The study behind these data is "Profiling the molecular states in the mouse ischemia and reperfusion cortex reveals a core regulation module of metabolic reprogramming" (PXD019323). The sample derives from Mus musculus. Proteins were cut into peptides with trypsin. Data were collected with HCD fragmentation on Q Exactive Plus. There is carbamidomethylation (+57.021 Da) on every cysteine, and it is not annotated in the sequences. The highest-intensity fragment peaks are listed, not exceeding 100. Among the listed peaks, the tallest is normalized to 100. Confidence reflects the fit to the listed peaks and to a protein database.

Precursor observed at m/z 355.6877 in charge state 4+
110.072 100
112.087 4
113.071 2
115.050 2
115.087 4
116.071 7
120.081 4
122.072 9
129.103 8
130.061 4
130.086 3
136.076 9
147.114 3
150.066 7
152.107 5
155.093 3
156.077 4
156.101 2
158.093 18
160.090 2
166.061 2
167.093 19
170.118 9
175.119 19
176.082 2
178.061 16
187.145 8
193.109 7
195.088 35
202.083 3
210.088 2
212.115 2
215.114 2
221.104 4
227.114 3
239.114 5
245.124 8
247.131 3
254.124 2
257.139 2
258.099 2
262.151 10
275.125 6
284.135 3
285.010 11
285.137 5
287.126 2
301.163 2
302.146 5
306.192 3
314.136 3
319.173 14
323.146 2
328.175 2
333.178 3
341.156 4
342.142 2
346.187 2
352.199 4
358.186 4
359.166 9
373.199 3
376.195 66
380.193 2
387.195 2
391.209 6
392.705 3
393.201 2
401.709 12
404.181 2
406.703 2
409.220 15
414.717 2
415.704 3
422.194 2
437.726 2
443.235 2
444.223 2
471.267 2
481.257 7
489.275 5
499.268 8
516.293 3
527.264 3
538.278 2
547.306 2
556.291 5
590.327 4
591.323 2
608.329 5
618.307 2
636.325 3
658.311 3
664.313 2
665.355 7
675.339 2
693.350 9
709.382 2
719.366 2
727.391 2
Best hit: GHK(+86.04)FHHTIGGSR, probable
Modifications: hydroxyisobutyrylation on K3
Share of listed intensity explained: 65%
Bond coverage: 10 of 11
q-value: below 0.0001
Protein: Large ribosomal subunit protein eL15 (Rpl15, Q9CZM2)
Location: 177-188
Organism: Mus musculus
Neutral mass: 1418.722 Da
Order taken from the database: G1-H2
Annotation: y1 175.119, y2 262.151, y3 319.173, y3 2+ 160.090, y4 376.195, y5 489.275, y6 590.327, y7 727.391, b2 195.088, b3 409.220, b4 556.291, b5 693.350, b6 2+ 415.704, y1-NH3 158.093, y2-NH3 245.124, y3-H2O 301.163, y3-NH3 302.146, y4-H2O 358.186, y4-NH3 359.166, y5-H2O 471.267, y7-H2O 709.382, b3-H2O 391.209, b4-H2O 538.278, b5-H2O 675.339, b6-H2O 2+ 406.703, a2 167.093, a5 665.355, GG internal 115.050, GGS internal 202.083, HT-H2O internal 221.104, HT internal 239.114, HH-CO internal 247.131, FH-CO internal 257.139, HH internal 275.125, FH internal 285.137, HK(+86.04) internal 352.199, FHH internal 422.194, HK(+86.04)F internal 499.268, HK(+86.04)FH internal 636.325, imm(H) 110.072, imm(R-NH3) 112.087, imm(F) 120.081